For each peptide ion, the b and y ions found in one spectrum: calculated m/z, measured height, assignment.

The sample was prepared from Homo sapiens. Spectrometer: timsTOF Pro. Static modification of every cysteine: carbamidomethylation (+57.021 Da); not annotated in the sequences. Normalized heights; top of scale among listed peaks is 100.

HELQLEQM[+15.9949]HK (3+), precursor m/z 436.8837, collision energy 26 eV
267.109   51 (b2)
284.172   23 (y2)
380.193   58 (b3)
401.200   53 (y6^2)
431.207   19 (y3)
439.722   18 (b7^2)
508.251   54 (b4)
559.266   35 (y4)
621.336   15 (b5)
688.308   100 (y5)
801.392   57 (y6)

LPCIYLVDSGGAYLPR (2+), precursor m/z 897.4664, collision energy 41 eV
211.144   45 (b2)
272.172   100 (y2)
371.175   94 (b3)
385.256   27 (y3)
484.259   94 (b4)
548.319   34 (y4)
619.356   17 (y5)
647.322   76 (b5)
676.378   24 (y6)
733.399   50 (y7)
760.406   55 (b6)
820.431   29 (y8)
859.475   26 (b7)
935.458   83 (y9)
974.502   60 (b8)
1034.526   41 (y10)
1061.534   31 (b9)
1147.611   28 (y11)
1310.674   21 (y12)
1423.758   17 (y13)
1522.761   19 (b14)
1583.789   18 (y14)

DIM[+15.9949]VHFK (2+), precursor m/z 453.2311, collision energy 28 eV
294.181   35 (y2)
376.154   28 (b3)
431.240   100 (y3)
475.222   34 (b4)
530.309   33 (y4)
612.281   43 (b5)
677.344   60 (y5)
790.428   28 (y6)

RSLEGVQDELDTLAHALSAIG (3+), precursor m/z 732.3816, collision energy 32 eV
321.682   100 (b6^2)
347.193   68 (y4)
385.711   71 (b7^2)
443.225   64 (b8^2)
486.267   56 (b4)
507.746   9 (b9^2)
543.289   51 (b5)
564.288   60 (b10^2)
621.802   50 (b11^2)
642.357   62 (b6)
668.373   42 (y7)
672.326   54 (b12^2)
739.410   50 (y8)
770.416   46 (b7)
777.394   41 (y15^2)
832.916   60 (b15^2)
855.439   63 (y17^2)
868.434   45 (b16^2)
885.442   37 (b8)
924.976   69 (b17^2)
953.541   9 (y10)
968.492   57 (b18^2)
1004.011   21 (b19^2)
1014.485   31 (b9)
1068.568   23 (y11)
1242.596   20 (b11)

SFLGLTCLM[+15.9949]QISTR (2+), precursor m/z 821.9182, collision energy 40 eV
235.108   82 (b2)
276.167   63 (y2)
348.192   52 (b3)
363.199   59 (y3)
405.213   71 (b4)
476.283   21 (y4)
518.297   37 (b5)
604.341   45 (y5)
619.345   29 (b6)
751.377   100 (y6)
779.376   39 (b7)
864.461   36 (y7)
892.460   54 (b8)
1024.491   59 (y8)
1039.495   39 (b9)
1125.539   87 (y9)
1167.554   45 (b10)
1238.623   21 (y10)
1295.645   30 (y11)
1408.729   10 (y12)

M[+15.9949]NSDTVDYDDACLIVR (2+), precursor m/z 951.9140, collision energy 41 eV
262.086   100 (b2)
274.187   66 (y2)
349.118   60 (b3)
387.271   65 (y3)
464.145   49 (b4)
500.355   50 (y4)
565.192   42 (b5)
660.386   64 (y5)
664.261   98 (b6)
731.423   55 (y6)
779.288   36 (b7)
846.450   28 (y7)
942.351   35 (b8)
961.477   45 (y8)
1057.378   9 (b9)
1124.541   49 (y9)
1172.405   33 (b10)
1239.567   72 (y10)
1338.636   29 (y11)
1439.683   8 (y12)

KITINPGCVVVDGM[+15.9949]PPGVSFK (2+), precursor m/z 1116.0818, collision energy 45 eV
456.318   41 (b4)
480.282   43 (y4)
537.303   45 (y5)
570.361   37 (b5)
634.356   20 (y6)
667.414   27 (b6)
731.409   100 (y7)
878.444   11 (y8)
884.466   21 (b8)
935.466   56 (y9)
1082.603   40 (b10)
1149.561   29 (y11)
1296.698   55 (b12)
1347.698   45 (y13)
1500.755   29 (b14)

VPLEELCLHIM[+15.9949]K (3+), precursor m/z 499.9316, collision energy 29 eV
294.148   70 (y2)
329.191   100 (y5^2)
407.232   52 (y3)
409.207   54 (y6^2)
439.255   60 (b4)
530.270   34 (y8^2)
544.291   72 (y4)
568.298   29 (b5)
594.791   64 (y9^2)
651.333   92 (y10^2)
657.375   35 (y5)
676.341   9 (b11^2)
817.406   39 (y6)
930.490   54 (y7)
1188.575   38 (y9)
1301.659   56 (y10)

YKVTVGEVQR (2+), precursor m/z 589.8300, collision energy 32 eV
292.166   26 (b2)
391.234   31 (b3)
402.246   7 (y3)
492.282   12 (b4)
531.289   12 (y4)
588.310   100 (y5)
591.350   21 (b5)
648.372   8 (b6)
687.378   29 (y6)
777.414   7 (b7)
788.426   47 (y7)
887.495   48 (y8)
1015.589   11 (y9)